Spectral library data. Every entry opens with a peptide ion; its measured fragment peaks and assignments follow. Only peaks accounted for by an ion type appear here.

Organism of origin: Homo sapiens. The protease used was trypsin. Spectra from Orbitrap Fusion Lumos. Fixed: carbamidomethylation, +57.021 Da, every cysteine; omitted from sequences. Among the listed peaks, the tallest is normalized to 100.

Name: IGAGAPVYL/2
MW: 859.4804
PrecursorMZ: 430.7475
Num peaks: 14
132.102 24 y_1
136.076 100 imm. Y
186.087 3 internal GAG
214.155 4 a_3
257.125 18 internal GAGA
268.167 3 internal APV
295.166 25 y_2
325.188 9 internal GAPV
342.215 9 a_5
360.193 7 internal PVY
370.209 14 b_5
491.290 3 y_4
538.337 8 a_7
566.331 10 b_7
Reliability: 98%